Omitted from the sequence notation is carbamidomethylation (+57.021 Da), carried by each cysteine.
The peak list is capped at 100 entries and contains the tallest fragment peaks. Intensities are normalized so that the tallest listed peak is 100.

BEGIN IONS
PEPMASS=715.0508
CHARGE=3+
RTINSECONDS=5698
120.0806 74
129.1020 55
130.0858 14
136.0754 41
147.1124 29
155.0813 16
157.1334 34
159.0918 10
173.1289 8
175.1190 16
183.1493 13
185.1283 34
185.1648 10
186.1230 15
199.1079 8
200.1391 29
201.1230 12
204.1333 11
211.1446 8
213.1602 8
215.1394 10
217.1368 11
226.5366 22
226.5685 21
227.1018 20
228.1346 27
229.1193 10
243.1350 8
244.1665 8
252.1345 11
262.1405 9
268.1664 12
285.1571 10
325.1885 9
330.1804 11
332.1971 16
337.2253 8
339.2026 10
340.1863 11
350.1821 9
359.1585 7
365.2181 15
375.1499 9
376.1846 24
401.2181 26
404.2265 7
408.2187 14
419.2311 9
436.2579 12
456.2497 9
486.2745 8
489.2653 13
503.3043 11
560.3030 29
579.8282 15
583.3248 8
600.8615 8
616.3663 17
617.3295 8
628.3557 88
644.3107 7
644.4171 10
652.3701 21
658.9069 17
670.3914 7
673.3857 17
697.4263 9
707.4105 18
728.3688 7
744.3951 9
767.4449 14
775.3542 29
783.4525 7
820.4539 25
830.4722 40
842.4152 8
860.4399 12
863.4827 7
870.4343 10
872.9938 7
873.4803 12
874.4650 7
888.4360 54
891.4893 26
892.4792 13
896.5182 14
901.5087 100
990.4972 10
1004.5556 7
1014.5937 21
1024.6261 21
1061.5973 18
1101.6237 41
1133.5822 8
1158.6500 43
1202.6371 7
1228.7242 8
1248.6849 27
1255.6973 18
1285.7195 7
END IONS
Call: GSQKGWMLPPGLAFIAINDK
Chance of being right: 99%
PTMs: none
Theoretical neutral mass: 2142.1296 Da
Precursor mass error: +0.5 ppm
Explained intensity: 42%
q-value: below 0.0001
Organism: Fervidobacterium pennivorans
Specificity: one end was not made by the enzyme
Order not shown by the fragments: G1-W6, G11-L12
Peak identities:
120.0806,imm. F
129.1020,y1-H2O
130.0858,y1-NH3
147.1124,y1
159.0918,imm. W
252.1345,internal-PPG
262.1405,y2
268.1664,internal-PGL
332.1971,internal-LAF
339.2026,internal-PGLA
359.1585,y3-NH3
365.2181,internal-LPPG
375.1499,internal-GWM
376.1846,y3
436.2579,internal-PPGLA
489.2653,y4
560.3030,y5
579.8282,y11++
583.3248,internal-PPGLAF
628.3557,y12++
644.3107,b6
673.3857,y6
775.3542,b7
820.4539,y7
860.4399,a8
870.4343,b8-H2O
873.4803,y8-H2O
874.4650,y8-NH3
888.4360,b8
891.4893,y8
990.4972,b19-NH3++
1061.5973,y10
1158.6500,y11
1255.6973,y12

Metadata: The sample is from Fervidobacterium pennivorans DSM 9078. Conditions of this sample: strain: DSM 9078; genome: CP003260. The digestion used trypsin. The peptides were measured on Orbitrap Exploris 480.